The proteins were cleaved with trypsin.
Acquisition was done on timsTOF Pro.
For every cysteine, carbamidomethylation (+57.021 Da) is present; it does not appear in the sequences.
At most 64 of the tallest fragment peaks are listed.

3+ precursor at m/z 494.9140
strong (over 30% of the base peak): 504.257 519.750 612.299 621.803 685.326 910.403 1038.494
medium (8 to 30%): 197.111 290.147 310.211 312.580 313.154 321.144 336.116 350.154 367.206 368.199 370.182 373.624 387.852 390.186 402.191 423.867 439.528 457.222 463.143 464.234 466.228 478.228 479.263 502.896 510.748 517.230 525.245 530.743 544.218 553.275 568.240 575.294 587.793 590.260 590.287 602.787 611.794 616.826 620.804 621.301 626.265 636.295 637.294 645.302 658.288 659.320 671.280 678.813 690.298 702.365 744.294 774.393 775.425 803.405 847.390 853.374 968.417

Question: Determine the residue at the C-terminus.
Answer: Lysine, written K.

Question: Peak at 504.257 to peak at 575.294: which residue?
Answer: Gap of 71.037 observed, consistent with residue mass 71.037 for alanine (A).

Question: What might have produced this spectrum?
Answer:
1. IETTKGDYAHGYK (confidence 0.99)

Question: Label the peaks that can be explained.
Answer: y4 (504.257) | y5 (575.294) | y7 (853.374) | y8 (910.403) | y9 (1038.494) | y9^2 (519.750) | y11^2 (620.804) | y12^2 (685.326) | y9-H2O^2 (510.748) | y11-H2O^2 (611.794) | y11-NH3^2 (612.299) | int(GDY) (336.116)

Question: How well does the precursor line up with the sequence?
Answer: Using the theoretical m/z of 494.9123, one obtains an error of +3.4 ppm.

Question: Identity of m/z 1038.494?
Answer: m/z 1038.494 corresponds to y9, i.e. the last 9 residues (KGDYAHGYK), charge 1+.